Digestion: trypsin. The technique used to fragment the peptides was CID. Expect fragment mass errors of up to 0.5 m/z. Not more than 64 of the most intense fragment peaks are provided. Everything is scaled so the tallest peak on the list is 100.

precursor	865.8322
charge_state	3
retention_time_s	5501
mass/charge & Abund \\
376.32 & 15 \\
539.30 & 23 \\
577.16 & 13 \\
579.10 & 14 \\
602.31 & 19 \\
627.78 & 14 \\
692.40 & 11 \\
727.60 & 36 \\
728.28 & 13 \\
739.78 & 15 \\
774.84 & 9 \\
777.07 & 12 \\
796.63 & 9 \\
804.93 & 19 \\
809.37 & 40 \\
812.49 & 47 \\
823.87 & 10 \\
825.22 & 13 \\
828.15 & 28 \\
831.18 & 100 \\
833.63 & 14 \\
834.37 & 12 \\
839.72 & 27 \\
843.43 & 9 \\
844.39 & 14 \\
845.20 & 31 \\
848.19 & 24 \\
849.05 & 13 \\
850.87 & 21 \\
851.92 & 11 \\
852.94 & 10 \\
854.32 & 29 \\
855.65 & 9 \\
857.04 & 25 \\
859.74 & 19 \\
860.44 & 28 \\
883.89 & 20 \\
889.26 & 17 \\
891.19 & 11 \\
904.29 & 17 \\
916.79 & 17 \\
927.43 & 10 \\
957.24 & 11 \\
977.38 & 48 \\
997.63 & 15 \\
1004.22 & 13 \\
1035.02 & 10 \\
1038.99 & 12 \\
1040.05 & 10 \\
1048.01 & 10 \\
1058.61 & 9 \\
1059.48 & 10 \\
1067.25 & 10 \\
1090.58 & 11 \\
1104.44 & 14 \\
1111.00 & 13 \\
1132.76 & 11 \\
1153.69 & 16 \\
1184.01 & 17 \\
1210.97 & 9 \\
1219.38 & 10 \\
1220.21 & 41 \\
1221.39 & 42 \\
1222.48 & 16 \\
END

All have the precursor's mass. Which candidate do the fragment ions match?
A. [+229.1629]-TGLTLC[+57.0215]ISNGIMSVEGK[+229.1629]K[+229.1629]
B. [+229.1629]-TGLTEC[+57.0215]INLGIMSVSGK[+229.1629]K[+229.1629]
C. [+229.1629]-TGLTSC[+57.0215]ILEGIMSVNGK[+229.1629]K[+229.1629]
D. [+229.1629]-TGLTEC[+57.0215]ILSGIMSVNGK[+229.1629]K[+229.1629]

The answer is D, [+229.1629]-TGLTEC[+57.0215]ILSGIMSVNGK[+229.1629]K[+229.1629]. b and y ions matched in the spectrum: 8 for A, 12 for B, 11 for C and 15 for D.

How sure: 99%
Peaks accounted for:
* 904.29 = y4
* 1090.58 = y6
* 1221.39 = y7
* 739.78 = y10^2+
* 997.63 = y14^2+
* 1048.01 = y15^2+
* 1104.44 = y16^2+
* 891.19 = b6
* 1004.22 = b7
* 796.63 = b13^2+ or y11^2+
* 859.74 = precursor-18^3+
* 1222.48 = y7 isotope